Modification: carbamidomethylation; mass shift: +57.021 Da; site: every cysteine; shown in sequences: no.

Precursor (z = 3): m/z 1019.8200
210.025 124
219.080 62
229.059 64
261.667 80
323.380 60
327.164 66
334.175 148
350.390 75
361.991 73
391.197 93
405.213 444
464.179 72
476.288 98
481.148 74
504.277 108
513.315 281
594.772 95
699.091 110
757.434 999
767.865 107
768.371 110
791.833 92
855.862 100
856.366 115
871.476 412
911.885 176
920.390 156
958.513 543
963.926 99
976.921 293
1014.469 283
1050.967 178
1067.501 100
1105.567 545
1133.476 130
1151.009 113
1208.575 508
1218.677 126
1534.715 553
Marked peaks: {"y5": 513.32, "y7 +PF": 757.43, "y8 +N": 871.48, "y9 +S": 958.51, "y10 +F": 1105.57, "y11 +L": 1218.68, "b10++": 594.77, "b14++": 855.86, "b15++ +E": 920.39, "b16++ +L": 976.92, "b19++ +FSN": 1151.01, "y21-H2O++": 1208.58, "b15-NH3++": 911.89, "b14++ iso1": 856.37}
Candidate: NDKEHAVQHEEEYTELFSNPFPAAVR - very likely
Elemental formula: C135H197N37O45 | Monoisotopic mass: 3056.4264 Da | Intensity explained: 57% | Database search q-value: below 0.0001 | Protein's organism: Caenorhabditis elegans | Order not shown by the fragments: N1-E10, E11-T14, P20-F21, P22-R26
Likely also present: GYIAVPTQPPASMSEYAAGK (2+), giving b3 334.18, b4 405.21, b5 504.28, y15 1534.72

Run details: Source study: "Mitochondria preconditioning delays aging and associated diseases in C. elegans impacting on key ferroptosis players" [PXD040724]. In terms of species, the sample is from Caenorhabditis elegans. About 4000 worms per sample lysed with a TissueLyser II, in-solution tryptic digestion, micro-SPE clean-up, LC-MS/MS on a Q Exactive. Sample conditions: material: whole worms; extract: tryptic digest of worm lysate. Protease for the digest: trypsin. Measurements were performed with Q Exactive as the instrument.